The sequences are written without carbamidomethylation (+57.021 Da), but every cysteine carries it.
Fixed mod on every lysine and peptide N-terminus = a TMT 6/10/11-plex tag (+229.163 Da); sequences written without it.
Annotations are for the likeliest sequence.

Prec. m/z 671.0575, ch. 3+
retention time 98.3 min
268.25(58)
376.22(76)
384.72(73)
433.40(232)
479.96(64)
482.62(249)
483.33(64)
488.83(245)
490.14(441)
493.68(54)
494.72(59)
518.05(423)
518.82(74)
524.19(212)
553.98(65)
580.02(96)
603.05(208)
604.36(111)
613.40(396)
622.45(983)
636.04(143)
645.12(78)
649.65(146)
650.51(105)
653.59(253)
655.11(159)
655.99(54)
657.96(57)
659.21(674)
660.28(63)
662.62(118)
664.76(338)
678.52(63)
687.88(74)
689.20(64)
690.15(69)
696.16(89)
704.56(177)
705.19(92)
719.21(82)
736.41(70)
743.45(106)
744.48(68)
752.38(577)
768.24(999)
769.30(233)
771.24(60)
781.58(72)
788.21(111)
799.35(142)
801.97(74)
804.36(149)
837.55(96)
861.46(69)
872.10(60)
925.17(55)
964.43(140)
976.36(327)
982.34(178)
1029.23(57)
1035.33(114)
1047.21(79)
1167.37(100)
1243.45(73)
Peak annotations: [(376.22, "y1"), (490.14, "y2"), (690.15, "y4"), (804.36, "y5"), (861.46, "y6"), (976.36, "y7"), (488.83, "y7(2+)"), (1243.45, "y10"), (622.45, "y10(2+)"), (655.11, "b5"), (768.24, "b6"), (964.43, "b8"), (482.62, "b8(2+)"), (518.05, "b9(2+)"), (604.36, "b11(2+)"), (704.56, "b13(2+)"), (613.40, "y10-18(2+)"), (752.38, "b14-18(2+)"), (524.19, "b4-18 or y8(2+)"), (664.76, "prec-18(3+)"), (655.99, "b5+i"), (769.30, "b6+i")]
ID: ASPGLLPVAN[+0.9840]GNSLNK
Assignment confidence: confident
PTMs: deamidation on N10
Chemical formula: C83[13C]8H153N21[15N]2O27
Error: -0.4 ppm
Cleavages seen: 10 of 15
Source protein: Myocyte-specific enhancer factor 2D (Mef2d, Q63943)
Measured neutral mass: 2010.151 Da
Residues the ladder does not order: A1-L5, P7-V8

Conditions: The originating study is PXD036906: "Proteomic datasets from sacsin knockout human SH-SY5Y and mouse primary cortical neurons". Taxonomy: Mus musculus. The peptides result from digestion with trypsin. Tandem mass spectra were obtained by CID. Fragment masses are of low resolution, good to about 0.5 m/z.